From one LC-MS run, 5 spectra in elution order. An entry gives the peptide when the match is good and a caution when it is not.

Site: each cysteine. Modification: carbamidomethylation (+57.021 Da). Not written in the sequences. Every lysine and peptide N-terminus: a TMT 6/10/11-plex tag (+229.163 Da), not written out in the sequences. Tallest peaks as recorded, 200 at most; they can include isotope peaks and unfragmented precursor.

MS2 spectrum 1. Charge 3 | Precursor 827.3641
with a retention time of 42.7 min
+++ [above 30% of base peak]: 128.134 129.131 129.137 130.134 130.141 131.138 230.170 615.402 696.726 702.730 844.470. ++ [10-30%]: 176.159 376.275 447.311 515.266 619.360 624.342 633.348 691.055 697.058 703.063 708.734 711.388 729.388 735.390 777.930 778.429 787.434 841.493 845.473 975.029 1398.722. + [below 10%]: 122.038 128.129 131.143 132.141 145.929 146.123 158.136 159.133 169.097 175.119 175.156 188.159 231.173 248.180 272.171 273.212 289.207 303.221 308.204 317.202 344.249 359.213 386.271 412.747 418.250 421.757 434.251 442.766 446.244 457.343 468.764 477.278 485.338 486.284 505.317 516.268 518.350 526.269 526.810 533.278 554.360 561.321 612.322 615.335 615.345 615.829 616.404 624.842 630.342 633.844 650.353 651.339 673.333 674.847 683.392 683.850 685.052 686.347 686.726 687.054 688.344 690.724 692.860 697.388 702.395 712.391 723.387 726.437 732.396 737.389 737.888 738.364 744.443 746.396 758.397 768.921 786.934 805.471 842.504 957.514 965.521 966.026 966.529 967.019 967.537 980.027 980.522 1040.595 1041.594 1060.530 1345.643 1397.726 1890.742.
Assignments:
376.275 → y1 +K
447.311 → y2 +A
518.350 → y3 +A
615.402 → y4 +P
308.204 → y4²⁺
744.443 → y5 +E
841.493 → y6 +P
386.271 → b1 +R
485.338 → b2 +V
726.437 → y5-H2O
967.537 → y8-H3PO4
554.360 → b3-H3PO4
442.766 → b6-H3PO4²⁺
526.269 → b7-H3PO4²⁺
457.343 → a2
624.342 → a3
230.170 → tag ion
128.129 → reporter ion
128.134 → reporter ion
129.131 → reporter ion
129.137 → reporter ion
130.134 → reporter ion
130.141 → reporter ion
131.138 → reporter ion
131.143 → reporter ion
132.141 → reporter ion+i
231.173 → tag ion+i
616.404 → y4+i
842.504 → y6+i
Peptide call: RVS[Phospho]SSRS[Phospho]VS[Phospho]GS[Phospho]PEPAAK, probability 35%; else RVSS[Phospho]SRS[Phospho]VS[Phospho]GS[Phospho]PEPAAK, probability 30%; else RVSSS[Phospho]RS[Phospho]VS[Phospho]GS[Phospho]PEPAAK, probability 20%
These differ only in where the modification sits.
Protein match: Serine/arginine repetitive matrix protein 1 (SRRM1, Q8IYB3)
Measured neutral mass: 2479.070 Da

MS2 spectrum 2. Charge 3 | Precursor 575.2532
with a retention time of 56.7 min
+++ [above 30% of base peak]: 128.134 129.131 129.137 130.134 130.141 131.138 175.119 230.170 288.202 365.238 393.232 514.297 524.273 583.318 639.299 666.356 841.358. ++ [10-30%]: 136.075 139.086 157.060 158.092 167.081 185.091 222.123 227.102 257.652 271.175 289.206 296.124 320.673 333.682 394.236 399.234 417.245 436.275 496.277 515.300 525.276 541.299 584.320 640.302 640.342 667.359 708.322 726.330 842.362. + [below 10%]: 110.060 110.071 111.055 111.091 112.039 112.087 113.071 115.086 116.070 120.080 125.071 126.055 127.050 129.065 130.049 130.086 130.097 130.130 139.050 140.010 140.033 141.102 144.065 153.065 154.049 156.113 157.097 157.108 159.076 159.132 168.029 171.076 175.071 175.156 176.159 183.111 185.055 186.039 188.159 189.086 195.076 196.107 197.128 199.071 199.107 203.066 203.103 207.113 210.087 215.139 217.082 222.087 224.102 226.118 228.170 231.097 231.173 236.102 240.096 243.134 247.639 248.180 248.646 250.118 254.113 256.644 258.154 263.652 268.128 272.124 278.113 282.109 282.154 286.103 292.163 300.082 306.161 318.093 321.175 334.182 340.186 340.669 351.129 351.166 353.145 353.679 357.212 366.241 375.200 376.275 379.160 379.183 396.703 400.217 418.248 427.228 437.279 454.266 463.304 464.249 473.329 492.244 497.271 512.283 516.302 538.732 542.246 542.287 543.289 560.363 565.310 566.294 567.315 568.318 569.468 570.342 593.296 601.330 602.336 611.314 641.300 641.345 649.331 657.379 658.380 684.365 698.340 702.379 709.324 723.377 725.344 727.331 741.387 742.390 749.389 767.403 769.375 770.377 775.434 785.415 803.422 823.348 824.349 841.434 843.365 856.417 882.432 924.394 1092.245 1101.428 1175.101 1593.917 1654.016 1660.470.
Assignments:
175.119 → y1 +R
288.202 → y2 +L
417.245 → y3 +E
514.297 → y4 +P
257.652 → y4²⁺
601.330 → y5 +S
702.379 → y6 +T
803.422 → y7 +T
393.232 → b1 +Y
524.273 → b2 +M
639.299 → b3 +N[Deamidated]
157.108 → y1-H2O
158.092 → y1-NH3
271.175 → y2-NH3
399.234 → y3-H2O
400.217 → y3-NH3
497.271 → y4-NH3
248.646 → y4-H2O²⁺
583.318 → y5-H2O
292.163 → y5-H2O²⁺
684.365 → y6-H2O
785.415 → y7-H2O
708.322 → b4-H3PO4
823.348 → b5-H3PO4
924.394 → b6-H3PO4
365.238 → a1
496.277 → a2
157.097 → internal SP-CO
167.081 → internal SP-H2O
171.076 → internal TS-H2O
185.091 → internal SP
189.086 → internal TS
199.071 → internal DT-H2O
199.107 → internal PE-CO
203.103 → internal TT
215.139 → internal EL-CO
217.082 → internal DT
227.102 → internal PE
243.134 → internal EL
340.186 → internal PEL
112.087 → Imm-R-NH3
136.075 → Imm-Y
230.170 → tag ion
128.134 → reporter ion
129.131 → reporter ion
129.137 → reporter ion
130.130 → reporter ion
130.134 → reporter ion
130.141 → reporter ion
131.138 → reporter ion
231.173 → tag ion+i
258.154 → y4²⁺+i
289.206 → y2+i
366.241 → a1+i
394.236 → b1+i
418.248 → y3+i
515.300 → y4+i
516.302 → y4+2i
525.276 → b2+i
584.320 → y5-H2O+i
602.336 → y5+i
640.302 → b3+i
641.300 → b3+2i
709.324 → b4-H3PO4+i
824.349 → b5-H3PO4+i
Peptide call: YMN[Deamidated]S[Phospho]DTTSPELR, probability 80%
Measured neutral mass: 1722.738 Da

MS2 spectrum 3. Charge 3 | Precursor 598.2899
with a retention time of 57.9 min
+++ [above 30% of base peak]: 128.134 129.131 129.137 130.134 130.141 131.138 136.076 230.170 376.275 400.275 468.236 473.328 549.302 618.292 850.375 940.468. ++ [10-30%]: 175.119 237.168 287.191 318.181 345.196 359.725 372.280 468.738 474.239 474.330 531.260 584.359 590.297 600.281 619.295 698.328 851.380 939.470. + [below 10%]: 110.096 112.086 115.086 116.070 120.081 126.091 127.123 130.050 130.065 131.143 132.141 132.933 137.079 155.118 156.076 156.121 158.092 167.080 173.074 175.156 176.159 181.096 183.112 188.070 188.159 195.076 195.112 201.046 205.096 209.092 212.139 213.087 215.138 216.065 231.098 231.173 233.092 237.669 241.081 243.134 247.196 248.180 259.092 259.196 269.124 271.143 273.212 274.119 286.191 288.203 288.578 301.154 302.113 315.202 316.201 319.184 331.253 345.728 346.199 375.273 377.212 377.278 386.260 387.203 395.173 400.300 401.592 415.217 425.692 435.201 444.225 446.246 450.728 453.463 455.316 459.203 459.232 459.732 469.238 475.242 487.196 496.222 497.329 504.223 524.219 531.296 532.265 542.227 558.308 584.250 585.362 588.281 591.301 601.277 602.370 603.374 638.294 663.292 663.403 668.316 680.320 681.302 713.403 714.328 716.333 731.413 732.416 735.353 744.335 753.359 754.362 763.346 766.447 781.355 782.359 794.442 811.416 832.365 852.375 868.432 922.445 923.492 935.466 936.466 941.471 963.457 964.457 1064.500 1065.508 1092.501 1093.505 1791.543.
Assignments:
376.275 → y1 +K
473.328 → y2 +P
237.168 → y2²⁺
602.370 → y3 +E
731.413 → y4 +E
345.196 → b1 +D
474.239 → b2 +E
531.260 → b3 +G
618.292 → b4 +S
781.355 → b5 +Y
455.316 → y2-H2O
584.359 → y3-H2O
713.403 → y4-H2O
600.281 → b4-H2O
763.346 → b5-H2O
850.375 → b6-H3PO4
963.457 → b7-H3PO4
1092.501 → b8-H3PO4
446.246 → a2
590.297 → a4
753.359 → a5
136.076 → Imm-Y
230.170 → tag ion
127.123 → reporter ion
128.134 → reporter ion
129.131 → reporter ion
129.137 → reporter ion
130.134 → reporter ion
130.141 → reporter ion
131.138 → reporter ion
131.143 → reporter ion
132.141 → reporter ion+i
137.079 → Imm-Y+i
231.173 → tag ion+i
237.669 → y2²⁺+i
346.199 → b1+i
377.278 → y1+i
474.330 → y2+i
475.242 → b2+i
532.265 → b3+i
585.362 → y3-H2O+i
591.301 → a4+i
603.374 → y3+i
619.295 → b4+i
732.416 → y4+i
754.362 → a5+i
782.359 → b5+i
851.380 → b6-H3PO4+i
964.457 → b7-H3PO4+i
1093.505 → b8-H3PO4+i
Peptide call: DEGSYS[Phospho]LEEPK picked at isotope +1, probability 99%
Calculated mass: 1790.8381 Da
Backbone bonds with an ion: 9 of 10
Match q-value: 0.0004
Protein match: Syndecan-1 (SDC1, P18827)
Measured neutral mass: 1791.848 Da (M+1 peak)

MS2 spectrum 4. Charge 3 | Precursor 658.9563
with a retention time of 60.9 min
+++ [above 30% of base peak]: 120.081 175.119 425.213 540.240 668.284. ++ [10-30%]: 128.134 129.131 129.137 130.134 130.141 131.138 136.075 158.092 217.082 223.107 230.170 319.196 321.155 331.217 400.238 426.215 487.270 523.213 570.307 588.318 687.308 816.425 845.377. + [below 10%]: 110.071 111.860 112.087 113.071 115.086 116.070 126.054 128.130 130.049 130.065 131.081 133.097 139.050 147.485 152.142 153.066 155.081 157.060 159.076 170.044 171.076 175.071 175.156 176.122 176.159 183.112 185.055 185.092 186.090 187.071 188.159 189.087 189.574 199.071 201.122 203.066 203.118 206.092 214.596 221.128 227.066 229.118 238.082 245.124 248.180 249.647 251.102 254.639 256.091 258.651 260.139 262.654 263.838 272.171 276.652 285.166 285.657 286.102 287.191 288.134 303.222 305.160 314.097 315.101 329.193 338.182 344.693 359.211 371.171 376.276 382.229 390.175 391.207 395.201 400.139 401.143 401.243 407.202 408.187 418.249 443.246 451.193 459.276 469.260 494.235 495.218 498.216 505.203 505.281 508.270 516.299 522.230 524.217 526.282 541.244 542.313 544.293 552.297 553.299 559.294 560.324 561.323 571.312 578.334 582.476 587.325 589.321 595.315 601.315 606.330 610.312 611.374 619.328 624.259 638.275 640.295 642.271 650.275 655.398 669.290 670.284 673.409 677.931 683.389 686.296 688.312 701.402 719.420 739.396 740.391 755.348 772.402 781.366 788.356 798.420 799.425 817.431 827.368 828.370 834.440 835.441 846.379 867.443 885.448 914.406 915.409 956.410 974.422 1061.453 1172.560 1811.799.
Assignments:
175.119 → y1 +R
338.182 → y2 +Y
425.213 → y3 +S
540.240 → y4 +N[Deamidated]
687.308 → y5 +F
788.356 → y6 +T
845.377 → y7 +G
974.422 → y8 +E
331.217 → b1 +T
418.249 → b2 +S
505.281 → b3 +S
606.330 → b4 +T
834.440 → b6 +LD
158.092 → y1-NH3
321.155 → y2-NH3
407.202 → y3-H2O
408.187 → y3-NH3
522.230 → y4-H2O
523.213 → y4-NH3
670.284 → y5-NH3
827.368 → y7-H2O
956.410 → y8-H2O
400.238 → b2-H2O
487.270 → b3-H2O
588.318 → b4-H2O
701.402 → b5-H2O
816.425 → b6-H2O
303.222 → a1
578.334 → a4
131.081 → internal GT-CO
157.060 → internal SS-H2O
159.076 → internal GT
171.076 → internal ST-H2O
175.071 → internal SS
185.055 → internal N[Deamidated]S-H2O
187.071 → internal EG
189.087 → internal ST
201.122 → internal LD-CO
203.066 → internal N[Deamidated]S
223.107 → internal SY-CO
229.118 → internal LD
251.102 → internal SY
112.087 → Imm-R-NH3
120.081 → Imm-F
136.075 → Imm-Y
230.170 → tag ion
128.130 → reporter ion
128.134 → reporter ion
129.131 → reporter ion
129.137 → reporter ion
130.134 → reporter ion
130.141 → reporter ion
131.138 → reporter ion
176.122 → y1+i
401.243 → b2-H2O+i
426.215 → y3+i
524.217 → y4-NH3+i
541.244 → y4+i
589.321 → b4-H2O+i
688.312 → y5+i
817.431 → b6-H2O+i
828.370 → y7-H2O+i
835.441 → b6+i
846.379 → y7+i
Peptide call: TSSTLDS[Phospho]EGTFN[Deamidated]SYR, probability 75%
Measured neutral mass: 1973.847 Da

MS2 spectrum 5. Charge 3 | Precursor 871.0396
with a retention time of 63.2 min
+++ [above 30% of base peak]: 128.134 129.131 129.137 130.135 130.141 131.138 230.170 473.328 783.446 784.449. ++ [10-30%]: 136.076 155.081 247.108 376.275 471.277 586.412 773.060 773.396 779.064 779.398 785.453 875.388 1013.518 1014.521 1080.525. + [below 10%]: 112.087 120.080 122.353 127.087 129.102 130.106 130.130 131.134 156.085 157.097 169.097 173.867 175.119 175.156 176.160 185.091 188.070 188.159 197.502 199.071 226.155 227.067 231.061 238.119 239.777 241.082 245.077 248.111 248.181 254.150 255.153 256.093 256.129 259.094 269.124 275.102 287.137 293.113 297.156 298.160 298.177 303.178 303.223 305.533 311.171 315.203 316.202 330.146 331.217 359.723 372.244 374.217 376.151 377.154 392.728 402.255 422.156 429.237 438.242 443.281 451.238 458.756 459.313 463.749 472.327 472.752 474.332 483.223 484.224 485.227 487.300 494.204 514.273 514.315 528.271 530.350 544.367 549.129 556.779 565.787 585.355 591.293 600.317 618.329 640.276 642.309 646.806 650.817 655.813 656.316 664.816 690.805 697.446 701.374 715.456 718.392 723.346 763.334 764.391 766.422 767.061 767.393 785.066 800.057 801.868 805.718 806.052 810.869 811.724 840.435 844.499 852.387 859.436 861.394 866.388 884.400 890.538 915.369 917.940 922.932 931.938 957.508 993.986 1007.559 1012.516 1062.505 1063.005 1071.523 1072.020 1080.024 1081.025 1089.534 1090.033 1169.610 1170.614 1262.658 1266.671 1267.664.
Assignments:
376.275 → y1 +K
473.328 → y2 +P
586.412 → y3 +I
715.456 → y4 +E
844.499 → y5 +E
331.217 → b1 +T
402.255 → b2 +A
618.329 → b4 +SE
697.446 → y4-H2O
471.277 → b3-H2O
600.317 → b4-H2O
429.237 → b6-H3PO4²⁺
472.752 → b7-H3PO4²⁺
565.787 → b9-H3PO4²⁺
303.223 → a1
112.087 → Imm-R-NH3
136.076 → Imm-Y
230.170 → tag ion
128.134 → reporter ion
129.131 → reporter ion
129.137 → reporter ion
130.130 → reporter ion
130.135 → reporter ion
130.141 → reporter ion
131.134 → reporter ion
131.138 → reporter ion
474.332 → y2+i
Peptide call: TASET[Phospho]RSEGS[Phospho]EY[Phospho]EEIPK, probability 35%; else TASETRS[Phospho]EGS[Phospho]EY[Phospho]EEIPK, probability 20%; else TASET[Phospho]RS[Phospho]EGS[Phospho]EYEEIPK, probability 15%; else TAS[Phospho]ETRSEGS[Phospho]EY[Phospho]EEIPK, probability 15%
These differ only in where the modification sits.
Protein match: Protein PRRC2A (PRRC2A, P48634)
Measured neutral mass: 2610.097 Da

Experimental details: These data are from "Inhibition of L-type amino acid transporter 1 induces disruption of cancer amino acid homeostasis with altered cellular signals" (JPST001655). Species of origin: Homo sapiens. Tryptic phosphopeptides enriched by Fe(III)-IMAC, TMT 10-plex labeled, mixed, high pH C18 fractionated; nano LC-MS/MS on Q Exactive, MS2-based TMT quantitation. Sample details: material: biliary tract cancer cells; strain: KKU-100; time: 30 min; extract: Fe(III)-IMAC phosphopeptide enrichment. The protease used was trypsin. Mass spectrometer: Q Exactive.